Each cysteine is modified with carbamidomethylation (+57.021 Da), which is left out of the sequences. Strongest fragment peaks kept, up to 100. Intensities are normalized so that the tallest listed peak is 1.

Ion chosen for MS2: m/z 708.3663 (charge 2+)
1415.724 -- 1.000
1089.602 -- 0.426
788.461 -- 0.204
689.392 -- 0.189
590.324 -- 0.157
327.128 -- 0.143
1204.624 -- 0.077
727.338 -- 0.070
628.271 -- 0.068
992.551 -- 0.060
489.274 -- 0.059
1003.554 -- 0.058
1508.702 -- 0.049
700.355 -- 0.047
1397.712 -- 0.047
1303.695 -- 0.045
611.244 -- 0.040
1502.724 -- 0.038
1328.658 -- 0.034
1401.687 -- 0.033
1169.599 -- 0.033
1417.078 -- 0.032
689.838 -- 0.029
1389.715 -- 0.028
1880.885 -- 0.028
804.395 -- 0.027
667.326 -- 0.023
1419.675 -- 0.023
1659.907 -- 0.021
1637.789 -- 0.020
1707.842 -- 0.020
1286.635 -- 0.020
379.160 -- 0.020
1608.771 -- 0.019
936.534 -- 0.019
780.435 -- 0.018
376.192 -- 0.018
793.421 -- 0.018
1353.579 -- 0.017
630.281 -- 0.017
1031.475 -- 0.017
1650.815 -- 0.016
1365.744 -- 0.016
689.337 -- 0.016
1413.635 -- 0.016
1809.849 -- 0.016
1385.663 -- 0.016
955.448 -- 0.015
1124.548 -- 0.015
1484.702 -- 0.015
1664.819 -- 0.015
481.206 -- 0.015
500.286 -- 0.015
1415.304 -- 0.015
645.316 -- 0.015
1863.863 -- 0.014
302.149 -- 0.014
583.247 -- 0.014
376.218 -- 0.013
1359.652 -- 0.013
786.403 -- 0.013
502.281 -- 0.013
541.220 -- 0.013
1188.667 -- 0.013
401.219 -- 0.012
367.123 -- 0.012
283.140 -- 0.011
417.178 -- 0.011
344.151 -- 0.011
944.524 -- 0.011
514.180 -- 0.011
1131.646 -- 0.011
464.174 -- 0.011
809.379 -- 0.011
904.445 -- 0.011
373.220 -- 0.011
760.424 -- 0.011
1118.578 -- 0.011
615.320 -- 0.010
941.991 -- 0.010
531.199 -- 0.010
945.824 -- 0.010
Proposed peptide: PNDPGFVVTLSNR (confident)
Modified residues: none
Formula: C62H98N18O20
Calculated mass: 1414.7205 Da
Matched intensity: 68%
Backbone bonds with an ion: 9 of 12
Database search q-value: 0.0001
From protein: Ubiquitin carboxyl-terminal hydrolase 7 (Usp7, Q6A4J8)
Protein positions: 805-817
Protein's organism: Mus musculus
Observed mass: 1414.718 Da
Cleavage: one end was not made by the enzyme
Residues the ladder does not order: P1-N2, S11-R13
Interpreted peaks: [(302.149, "internal-PGF"), (327.128, "b3"), (376.192, "y3"), (401.219, "internal-PGFV"), (417.178, "internal-DPGF"), (464.174, "b5-NH3"), (481.206, "b5"), (489.274, "y4"), (500.286, "internal-PGFVV"), (590.324, "y5"), (611.244, "b6-NH3"), (628.271, "b6"), (689.392, "y6"), (727.338, "b7"), (788.461, "y7"), (809.379, "b8-NH3"), (992.551, "y9"), (1089.602, "y10"), (1204.624, "y11"), (1415.724, "prec")]

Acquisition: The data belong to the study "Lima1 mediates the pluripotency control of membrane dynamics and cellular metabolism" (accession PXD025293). This one is from Mus musculus. The sample: treatment: proximity-dependent biotinylation of Lima1 interactors; extract: anti-biotin antibody enrichment of biotinylated peptides. Peptides were generated by digestion with trypsin. Instrument | timsTOF Pro. Charge deconvolution was applied to those fragments whose charge was readable.